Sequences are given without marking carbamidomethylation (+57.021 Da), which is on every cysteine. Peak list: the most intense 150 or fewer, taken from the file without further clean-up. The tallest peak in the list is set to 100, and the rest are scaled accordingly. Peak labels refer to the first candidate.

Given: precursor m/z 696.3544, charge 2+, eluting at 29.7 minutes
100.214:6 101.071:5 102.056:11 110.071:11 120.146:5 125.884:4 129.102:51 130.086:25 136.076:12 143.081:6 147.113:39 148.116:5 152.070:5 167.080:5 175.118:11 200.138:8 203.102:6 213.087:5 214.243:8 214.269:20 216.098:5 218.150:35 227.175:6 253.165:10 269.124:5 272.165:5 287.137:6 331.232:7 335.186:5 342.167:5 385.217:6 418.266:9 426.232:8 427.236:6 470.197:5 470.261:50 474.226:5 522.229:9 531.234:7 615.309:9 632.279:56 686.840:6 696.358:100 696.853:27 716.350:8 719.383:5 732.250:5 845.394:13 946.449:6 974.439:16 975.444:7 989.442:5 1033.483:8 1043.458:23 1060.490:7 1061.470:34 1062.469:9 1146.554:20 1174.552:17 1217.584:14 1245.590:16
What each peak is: 102.056: immonium E | 129.102: y1-H2O | 130.086: y1-NH3 | 147.113: y1 | 148.116: y1 isotope | 200.138: y2-H2O | 218.150: y2 | 253.165: b2-NH3 | 331.232: y3 | 385.217: b3 | 418.266: y4 | 522.229: b9-H2O^2+ | 531.234: b9^2+ | 615.309: b5 | 716.350: b6 | 845.394: b7 | 946.449: a8 | 974.439: b8 | 975.444: b8 isotope | 1043.458: b9-H2O | 1061.470: b9 | 1062.469: b9 isotope | 1146.554: a10 | 1174.552: b10 | 1245.590: b11
Interpretation: LRN(deam)TETEESLAK (high)
PTMs: deamidation on N3; Chemical formula: C57H98N16O24; Intensity explained: 47%; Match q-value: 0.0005; From protein: Guanylate kinase (Guk1, Q64520); Protein positions: 136-147; Species: Mus musculus; Stretches of unproven order: L1-N3, T4-E5

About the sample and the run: Species listed for the study: Bos taurus and Mus musculus. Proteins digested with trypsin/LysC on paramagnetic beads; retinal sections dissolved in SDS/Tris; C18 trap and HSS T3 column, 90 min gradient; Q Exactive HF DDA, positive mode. Recorded for this sample: material: retina serial section; section number: 6. Proteolysis was carried out with trypsin. Instrument: Q Exactive HF, HCD.